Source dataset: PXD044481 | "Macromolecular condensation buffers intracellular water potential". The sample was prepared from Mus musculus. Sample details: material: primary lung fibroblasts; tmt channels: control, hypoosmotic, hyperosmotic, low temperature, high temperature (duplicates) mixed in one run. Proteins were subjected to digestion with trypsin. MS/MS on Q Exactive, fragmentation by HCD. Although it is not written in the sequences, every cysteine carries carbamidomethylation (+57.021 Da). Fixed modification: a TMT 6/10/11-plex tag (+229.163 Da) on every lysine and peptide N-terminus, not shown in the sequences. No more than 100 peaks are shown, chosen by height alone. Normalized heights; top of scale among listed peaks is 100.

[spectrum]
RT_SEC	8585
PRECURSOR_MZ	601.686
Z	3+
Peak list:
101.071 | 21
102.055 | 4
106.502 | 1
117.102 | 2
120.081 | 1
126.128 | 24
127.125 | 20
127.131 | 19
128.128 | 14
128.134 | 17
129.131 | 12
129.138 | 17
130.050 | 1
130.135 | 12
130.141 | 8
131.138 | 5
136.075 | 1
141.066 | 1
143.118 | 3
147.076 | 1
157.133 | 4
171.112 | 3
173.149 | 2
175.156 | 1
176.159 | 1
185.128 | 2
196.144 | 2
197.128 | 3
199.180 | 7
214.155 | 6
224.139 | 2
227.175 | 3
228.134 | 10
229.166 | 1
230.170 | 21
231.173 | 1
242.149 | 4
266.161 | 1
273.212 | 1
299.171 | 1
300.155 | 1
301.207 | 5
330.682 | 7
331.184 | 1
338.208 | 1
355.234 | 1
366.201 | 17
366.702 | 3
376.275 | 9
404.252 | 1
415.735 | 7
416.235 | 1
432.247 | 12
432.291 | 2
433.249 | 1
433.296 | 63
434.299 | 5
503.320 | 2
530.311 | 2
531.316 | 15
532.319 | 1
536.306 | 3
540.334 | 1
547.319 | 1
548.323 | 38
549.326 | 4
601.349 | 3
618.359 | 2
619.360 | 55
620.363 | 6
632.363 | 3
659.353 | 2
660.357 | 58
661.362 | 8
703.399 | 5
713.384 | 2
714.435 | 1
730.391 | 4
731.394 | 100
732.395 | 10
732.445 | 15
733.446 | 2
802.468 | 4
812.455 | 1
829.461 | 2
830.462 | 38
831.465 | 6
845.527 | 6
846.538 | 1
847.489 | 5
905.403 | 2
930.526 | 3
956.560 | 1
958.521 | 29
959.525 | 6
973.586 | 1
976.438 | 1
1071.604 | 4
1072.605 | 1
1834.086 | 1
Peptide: AMVEAVQLIADGK, confident, 99%
PTMs: only the fixed ones
Chemical formula: C74[13C]8H141N17[15N]2O23S
Intensity explained: 90%
Bonds covered: 12 of 12
Residues the ladder does not order: none
Marked peaks: 101.071 [imm Q], 102.055 [imm E], 126.128 [reporter ion], 127.125 [reporter ion], 127.131 [reporter ion], 128.128 [reporter ion], 128.134 [reporter ion], 129.131 [reporter ion], 129.138 [reporter ion], 130.135 [reporter ion], 130.141 [reporter ion], 131.138 [reporter ion], 143.118 [internal AV-CO], 157.133 [internal IA-CO], 171.112 [internal AV], 185.128 [internal IA], 199.180 [internal LI-CO], 214.155 [internal QL-CO], 227.175 [internal LI], 228.134 [internal VQ], 230.170 [cleaved tag], 231.173 [cleaved tag 13C], 242.149 [internal QL], 273.212 [a1], 299.171 [internal AVQ], 300.155 [internal VEA], 301.207 [b1], 355.234 [internal QLI], 376.275 [y1], 404.252 [a2], 432.247 [b2], 433.249 [b2 13C], 433.296 [y2], 434.299 [y2 13C], 503.320 [a3], 530.311 [y3-H2O], 531.316 [b3], 532.319 [b3 13C], 548.323 [y3], 549.326 [y3 13C], 601.349 [y4-H2O], 619.360 [y4], 620.363 [y4 13C], 632.363 [a4], 660.357 [b4], 661.362 [b4 13C], 703.399 [a5], 713.384 [b5-H2O], 714.435 [y5-H2O], 731.394 [b5], 732.395 [b5 13C], 732.445 [y5], 733.446 [y5 13C], 802.468 [a6], 812.455 [b6-H2O], 830.462 [b6], 831.465 [b6 13C], 845.527 [y6], 846.538 [y6 13C], 930.526 [a7], 956.560 [y7-NH3], 958.521 [b7], 959.525 [b7 13C], 973.586 [y7], 1071.604 [b8], 1072.605 [b8 13C]